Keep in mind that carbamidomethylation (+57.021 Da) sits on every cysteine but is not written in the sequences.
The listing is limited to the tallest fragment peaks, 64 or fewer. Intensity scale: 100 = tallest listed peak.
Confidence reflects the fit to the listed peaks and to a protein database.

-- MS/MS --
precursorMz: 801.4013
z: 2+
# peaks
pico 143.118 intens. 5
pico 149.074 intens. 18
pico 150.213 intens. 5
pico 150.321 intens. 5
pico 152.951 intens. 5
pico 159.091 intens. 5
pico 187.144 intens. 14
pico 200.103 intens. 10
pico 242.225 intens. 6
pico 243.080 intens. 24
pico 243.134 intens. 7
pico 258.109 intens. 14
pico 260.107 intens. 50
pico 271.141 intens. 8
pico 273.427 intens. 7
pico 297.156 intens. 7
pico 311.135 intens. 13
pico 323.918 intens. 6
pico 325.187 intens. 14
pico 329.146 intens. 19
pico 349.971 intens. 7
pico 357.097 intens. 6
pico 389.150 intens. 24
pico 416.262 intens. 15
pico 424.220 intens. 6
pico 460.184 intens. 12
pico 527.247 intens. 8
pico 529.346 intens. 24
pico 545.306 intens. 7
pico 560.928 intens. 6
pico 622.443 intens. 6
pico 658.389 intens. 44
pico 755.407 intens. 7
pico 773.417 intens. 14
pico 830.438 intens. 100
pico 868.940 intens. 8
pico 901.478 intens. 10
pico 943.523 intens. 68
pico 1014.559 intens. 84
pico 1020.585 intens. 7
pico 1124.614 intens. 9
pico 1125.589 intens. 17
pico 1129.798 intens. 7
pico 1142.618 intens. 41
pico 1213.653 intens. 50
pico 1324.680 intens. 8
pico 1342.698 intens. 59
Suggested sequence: MQEAQALGDEIRQL (very strong)
Mods: none | Elemental formula: C66H112N20O24S | Error: +0.1 ppm | Explained intensity: 81% | Backbone bonds with an ion: 10 of 13 | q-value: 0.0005 | Source protein: Isoform a of Histidine--tRNA ligase (hars-1, P34183-2) | Species: Caenorhabditis elegans
Identified fragments: 200.103 (AQ internal); 243.080 (b2-NH3); 243.134 (y2-NH3); 258.109 (QE internal); 260.107 (b2); 271.141 (AQA internal); 311.135 (QEA-H2O internal); 329.146 (QEA internal); 389.150 (b3); 416.262 (y3); 460.184 (b4); 529.346 (y4); 658.389 (y5); 755.407 (y6-H2O); 773.417 (y6); 830.438 (y7); 943.523 (y8); 1014.559 (y9); 1124.614 (y10-H2O); 1125.589 (y10-NH3); 1142.618 (y10); 1213.653 (y11); 1324.680 (y12-H2O); 1342.698 (y12)

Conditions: The sample was prepared from Caenorhabditis elegans. Recorded for this sample: strain: syp-4::ha(ie29); gfp::cosa-1(meIs8); genotype: HA-tagged SYP-4, GFP-tagged COSA-1; material: meiotic nuclei from germline; time: young adult (48 hours after L1); medium: peptone-enriched nematode growth medium with E. coli OP50; treatment: bait: anti-HA antibody (SYP-4::HA); extract: anti-HA immunoprecipitation, in-gel digestion. Protease for the digest: chymotrypsin.